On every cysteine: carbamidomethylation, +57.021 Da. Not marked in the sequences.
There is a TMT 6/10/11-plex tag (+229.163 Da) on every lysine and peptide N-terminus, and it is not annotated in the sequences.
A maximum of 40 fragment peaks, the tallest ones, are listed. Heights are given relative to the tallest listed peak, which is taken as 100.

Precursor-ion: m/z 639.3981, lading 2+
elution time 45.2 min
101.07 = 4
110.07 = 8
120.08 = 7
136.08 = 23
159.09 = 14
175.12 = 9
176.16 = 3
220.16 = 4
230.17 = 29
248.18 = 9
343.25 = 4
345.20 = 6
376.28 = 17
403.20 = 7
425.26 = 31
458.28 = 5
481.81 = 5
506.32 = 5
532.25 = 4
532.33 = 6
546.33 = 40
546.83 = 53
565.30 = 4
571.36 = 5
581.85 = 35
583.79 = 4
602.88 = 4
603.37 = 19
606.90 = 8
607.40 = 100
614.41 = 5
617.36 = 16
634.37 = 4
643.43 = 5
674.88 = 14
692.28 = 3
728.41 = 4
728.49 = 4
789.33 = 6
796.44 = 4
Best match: DLLM(ox)ALK (prob. 90%)
Chemical formula: C52[13C]8H106N10[15N]2O15S; Monoisotopic mass: 1276.7830 Da; Bond coverage: 4 of 6; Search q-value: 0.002; Organism: Oceanidesulfovibrio marinus; Residues whose order the peaks leave open: M4-L6
Peak labels:
230.17 cleaved tag
345.20 b1
376.28 y1
458.28 b2
571.36 b3
607.40 prec-64^2
643.43 y4-64

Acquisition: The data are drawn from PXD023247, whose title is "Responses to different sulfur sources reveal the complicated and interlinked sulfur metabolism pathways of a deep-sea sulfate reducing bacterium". Sample: Oceanidesulfovibrio marinus. The peptides come from proteins digested with trypsin. Recorded with HCD fragmentation (instrument: Q Exactive Plus).